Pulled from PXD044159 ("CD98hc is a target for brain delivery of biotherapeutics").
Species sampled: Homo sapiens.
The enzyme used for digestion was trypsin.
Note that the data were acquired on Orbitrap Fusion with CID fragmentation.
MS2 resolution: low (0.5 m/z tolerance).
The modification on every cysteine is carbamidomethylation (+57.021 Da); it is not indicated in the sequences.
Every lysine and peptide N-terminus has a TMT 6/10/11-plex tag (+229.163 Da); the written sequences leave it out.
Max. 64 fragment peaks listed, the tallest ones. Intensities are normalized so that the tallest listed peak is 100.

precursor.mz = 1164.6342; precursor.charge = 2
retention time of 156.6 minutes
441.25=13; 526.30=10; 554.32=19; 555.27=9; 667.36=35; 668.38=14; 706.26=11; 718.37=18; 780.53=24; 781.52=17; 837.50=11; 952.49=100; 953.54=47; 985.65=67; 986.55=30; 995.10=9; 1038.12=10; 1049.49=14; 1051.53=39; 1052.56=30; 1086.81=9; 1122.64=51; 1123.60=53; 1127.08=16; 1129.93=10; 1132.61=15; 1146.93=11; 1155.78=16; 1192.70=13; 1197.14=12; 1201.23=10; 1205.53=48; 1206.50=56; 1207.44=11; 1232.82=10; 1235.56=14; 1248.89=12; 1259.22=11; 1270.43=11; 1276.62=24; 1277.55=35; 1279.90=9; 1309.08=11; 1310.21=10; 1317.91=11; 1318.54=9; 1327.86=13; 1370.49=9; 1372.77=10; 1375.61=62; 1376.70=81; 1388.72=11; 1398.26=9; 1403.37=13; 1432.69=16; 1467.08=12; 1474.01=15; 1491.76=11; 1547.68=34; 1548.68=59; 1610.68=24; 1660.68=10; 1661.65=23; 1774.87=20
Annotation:
718.37 → y7
1206.50 → y11
1277.55 → y12
1376.70 → y13
1491.76 → y14
1548.68 → y15
1661.65 → y16
1774.87 → y17
441.25 → b3
554.32 → b4
667.36 → b5
780.53 → b6
837.50 → b7
952.49 → b8
1051.53 → b9
1122.64 → b10
1610.68 → b14
526.30 → a4
1155.78 → precursor-H2O²⁺
555.27 → b4 isotope
668.38 → b5 isotope
953.54 → b8 isotope
1052.56 → b9 isotope
1207.44 → y11 isotope
First choice: PGGLLLGDVAPN[+0.9840]FEANTTVGR
Assignment confidence: 0.35
Could also be: PGGLLLGDVAPNFEANTTVGR with an M+1 precursor, 0.30